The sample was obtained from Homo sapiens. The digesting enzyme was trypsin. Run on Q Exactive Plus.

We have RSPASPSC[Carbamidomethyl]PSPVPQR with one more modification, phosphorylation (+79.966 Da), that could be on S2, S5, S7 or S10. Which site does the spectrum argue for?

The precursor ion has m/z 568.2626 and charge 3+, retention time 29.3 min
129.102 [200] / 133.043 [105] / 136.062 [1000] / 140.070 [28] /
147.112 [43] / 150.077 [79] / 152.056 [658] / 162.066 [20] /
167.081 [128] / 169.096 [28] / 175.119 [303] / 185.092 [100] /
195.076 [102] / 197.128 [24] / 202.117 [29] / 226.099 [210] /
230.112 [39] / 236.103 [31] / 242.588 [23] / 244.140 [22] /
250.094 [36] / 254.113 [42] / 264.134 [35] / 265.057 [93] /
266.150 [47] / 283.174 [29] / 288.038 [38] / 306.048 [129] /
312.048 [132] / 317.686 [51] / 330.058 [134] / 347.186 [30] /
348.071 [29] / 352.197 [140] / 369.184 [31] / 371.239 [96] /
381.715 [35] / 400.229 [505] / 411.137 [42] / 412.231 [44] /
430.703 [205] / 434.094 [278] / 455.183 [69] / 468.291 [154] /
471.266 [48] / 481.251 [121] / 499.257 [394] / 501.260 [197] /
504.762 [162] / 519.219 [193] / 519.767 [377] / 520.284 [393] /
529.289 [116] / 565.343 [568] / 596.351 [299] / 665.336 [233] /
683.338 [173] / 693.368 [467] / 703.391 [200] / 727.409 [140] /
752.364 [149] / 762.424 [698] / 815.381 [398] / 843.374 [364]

Localization to S10 is in line with y7^2 at 430.703, b7 at 683.338 and b8 at 843.374; localization to S7 is not. Compatible with y7^2 at 430.703, b5 at 499.257 and b8 at 843.374: S10. Not compatible: S5. Placement on S10 fits y7^2 at 430.703, b5 at 499.257 and b8 at 843.374; placement on S2 does not. The modification lies on S10, hence RSPASPSC[Carbamidomethyl]PS[Phospho]PVPQR.

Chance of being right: 0.99
Explained peaks: 762.424 [y7-98] | 400.229 [y3] | 815.381 [a8] | 499.257 [b5] | 843.374 [b8] | 175.119 [y1] | 596.351 [y5] | 665.336 [b7-18] | 430.703 [y7^2] | 683.338 [b7] | 481.251 [b5-18] | 133.043 [C(cam) immonium] | 471.266 [a5] | 412.231 [b4] | 381.715 [y7-98^2] | 244.140 [b2]